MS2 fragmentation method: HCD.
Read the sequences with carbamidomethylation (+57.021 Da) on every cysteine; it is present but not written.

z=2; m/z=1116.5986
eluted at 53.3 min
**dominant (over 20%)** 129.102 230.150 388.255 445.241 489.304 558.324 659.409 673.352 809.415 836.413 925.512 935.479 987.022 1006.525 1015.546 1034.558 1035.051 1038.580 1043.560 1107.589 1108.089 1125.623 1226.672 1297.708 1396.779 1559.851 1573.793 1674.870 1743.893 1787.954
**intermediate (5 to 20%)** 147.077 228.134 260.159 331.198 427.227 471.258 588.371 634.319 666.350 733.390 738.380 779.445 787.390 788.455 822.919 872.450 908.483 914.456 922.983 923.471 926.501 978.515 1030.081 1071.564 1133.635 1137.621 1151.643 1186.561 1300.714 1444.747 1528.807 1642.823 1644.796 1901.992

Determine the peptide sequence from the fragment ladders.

With m/z 1116.5986 and charge 2+, the precursor has a neutral mass of 2231.183 Da.

Reading the y ions from the C-terminus, with water plus a proton (19.018) as the start:
y1 147.077: +128.059 = Q
y2 260.159: +113.082 = L/I
y3 388.255: +128.096 = K
y4 489.304: +101.049 = T
y5 588.371: +99.067 = V
y6 659.409: +71.038 = A
y7 788.455: +129.046 = E
y8 925.512: +137.057 = H
y9 1038.580: +113.068 = L/I
y10 1125.623: +87.043 = S
y11 1226.672: +101.049 = T
y12 1297.708: +71.036 = A
y13 1396.779: +99.071 = V
y14 1559.851: +163.072 = Y
y15 1674.870: +115.019 = D
y16 1787.954: +113.084 = L/I
y17 1901.992: +114.038 = N
Delta (MH+ - last y): 330.20 = a gap that this step does not resolve

b series, reading in from the N-terminus, initial value a proton (1.007):
b(n) 331.198: +330.191 = a gap that this step does not resolve
b(n) 445.241: +114.043 = N
b(n) 558.324: +113.083 = L/I
b(n) 673.352: +115.028 = D
b(n) 836.413: +163.061 = Y
b(n) 935.479: +99.066 = V
b(n) 1006.525: +71.046 = A
b(n) 1444.747: +438.222 = a gap that this step does not resolve
b(n) 1573.793: +129.046 = E
b(n) 1743.893: +170.100 = maybe A + V, or G + L/I; order not shown

These steps get as far as [gap 330.191]NLDYVATSLHEAVTKLQ, leaving the gaps open. L = Leu or Ile.

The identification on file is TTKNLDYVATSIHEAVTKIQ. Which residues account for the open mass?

Gap 330.191 -> TTK (330.190)
Its calculated mass is 2231.180 Da, and the precursor gives 2231.183.

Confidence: 99%
Fragment assignments: {"y(1)": 147.077, "y(2)": 260.159, "y(3)": 388.255, "y(4)": 489.304, "y(5)": 588.371, "y(6)": 659.409, "y(7)": 788.455, "y(8)": 925.512, "y(9)": 1038.580, "y(10)": 1125.623, "y(11)": 1226.672, "y(12)": 1297.708, "y(13)": 1396.779, "y(14)": 1559.851, "y(15)": 1674.870, "y(16)": 1787.954, "y(17)": 1901.992, "y(18)++": 1015.546, "b(3)": 331.198, "b(4)": 445.241, "b(5)": 558.324, "b(6)": 673.352, "b(7)": 836.413, "b(8)": 935.479, "b(9)": 1006.525, "b(13)": 1444.747, "b(14)": 1573.793, "b(14)++": 787.390, "b(15)++": 822.919, "b(16)": 1743.893, "b(16)++": 872.450, "b(17)++": 922.983, "b(18)++": 987.022, "b(19)++": 1043.560, "y(8)-NH3": 908.483, "b(4)-H2O": 427.227, "b(17)-NH3++": 914.456, "b(18)-NH3++": 978.515, "b(19)-H2O++": 1034.558, "b(19)-NH3++": 1035.051, "prec-NH3++": 1108.089, "NL internal": 228.134, "TK internal": 230.150, "KNLD internal": 471.258}